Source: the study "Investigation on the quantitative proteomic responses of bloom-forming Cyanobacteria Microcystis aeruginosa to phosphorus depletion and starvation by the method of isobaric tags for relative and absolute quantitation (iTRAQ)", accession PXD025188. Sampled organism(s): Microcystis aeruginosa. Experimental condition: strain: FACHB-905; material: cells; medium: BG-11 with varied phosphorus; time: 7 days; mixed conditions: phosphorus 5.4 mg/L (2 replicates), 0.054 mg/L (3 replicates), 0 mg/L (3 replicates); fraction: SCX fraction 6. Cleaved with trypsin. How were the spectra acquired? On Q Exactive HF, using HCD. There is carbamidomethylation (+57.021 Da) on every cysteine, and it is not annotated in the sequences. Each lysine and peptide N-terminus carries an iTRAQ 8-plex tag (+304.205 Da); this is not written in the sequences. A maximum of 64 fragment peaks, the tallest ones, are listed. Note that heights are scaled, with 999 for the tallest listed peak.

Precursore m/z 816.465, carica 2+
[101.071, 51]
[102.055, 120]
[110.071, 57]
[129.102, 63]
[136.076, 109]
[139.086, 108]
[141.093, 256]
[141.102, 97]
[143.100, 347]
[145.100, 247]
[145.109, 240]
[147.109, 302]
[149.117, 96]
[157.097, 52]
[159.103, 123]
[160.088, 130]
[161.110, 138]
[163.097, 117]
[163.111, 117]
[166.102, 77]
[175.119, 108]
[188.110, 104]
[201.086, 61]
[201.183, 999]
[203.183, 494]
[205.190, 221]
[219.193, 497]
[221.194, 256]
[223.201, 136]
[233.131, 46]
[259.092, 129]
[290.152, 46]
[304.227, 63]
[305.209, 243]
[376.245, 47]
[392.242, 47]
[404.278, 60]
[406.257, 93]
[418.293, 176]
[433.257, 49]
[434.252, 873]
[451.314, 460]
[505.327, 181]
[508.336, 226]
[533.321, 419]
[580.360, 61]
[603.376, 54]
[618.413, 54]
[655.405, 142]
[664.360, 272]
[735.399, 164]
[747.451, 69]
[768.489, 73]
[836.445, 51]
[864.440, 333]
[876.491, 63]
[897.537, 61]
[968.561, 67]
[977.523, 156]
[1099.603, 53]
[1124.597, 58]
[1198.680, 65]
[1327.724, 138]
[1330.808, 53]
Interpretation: EVMAELFGK
Confidence in the match: secure
Modified residues: only the fixed ones
Elemental formula: C60[13C]14H122N16[15N]2O20S
Theoretical neutral mass: 1630.9214 Da
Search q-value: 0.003
Observed mass: 1630.915 Da
Termini: one end was not made by the enzyme
Assignments:
[101.071, 51] "?"
[102.055, 120] "E immonium"
[110.071, 57] "?"
[129.102, 63] "?"
[136.076, 109] "?"
[139.086, 108] "?"
[141.093, 256] "?"
[141.102, 97] "?"
[143.100, 347] "?"
[145.100, 247] "?"
[145.109, 240] "?"
[147.109, 302] "?"
[149.117, 96] "?"
[157.097, 52] "?"
[159.103, 123] "?"
[160.088, 130] "?"
[161.110, 138] "?"
[163.097, 117] "?"
[163.111, 117] "?"
[166.102, 77] "?"
[175.119, 108] "?"
[188.110, 104] "?"
[201.086, 61] "?"
[201.183, 999] "?"
[203.183, 494] "?"
[205.190, 221] "?"
[219.193, 497] "?"
[221.194, 256] "?"
[223.201, 136] "?"
[233.131, 46] "?"
[259.092, 129] "?"
[290.152, 46] "?"
[304.227, 63] "?"
[305.209, 243] "whole tag"
[376.245, 47] "?"
[392.242, 47] "?"
[404.278, 60] "?"
[406.257, 93] "a1"
[418.293, 176] "?"
[433.257, 49] "?"
[434.252, 873] "b1"
[451.314, 460] "y1"
[505.327, 181] "a2"
[508.336, 226] "y2"
[533.321, 419] "b2"
[580.360, 61] "?"
[603.376, 54] "?"
[618.413, 54] "?"
[655.405, 142] "y3"
[664.360, 272] "b3"
[735.399, 164] "b4"
[747.451, 69] "?"
[768.489, 73] "y4"
[836.445, 51] "a5"
[864.440, 333] "b5"
[876.491, 63] "?"
[897.537, 61] "y5"
[968.561, 67] "y6"
[977.523, 156] "b6"
[1099.603, 53] "y7"
[1124.597, 58] "b7"
[1198.680, 65] "y8"
[1327.724, 138] "?"
[1330.808, 53] "?"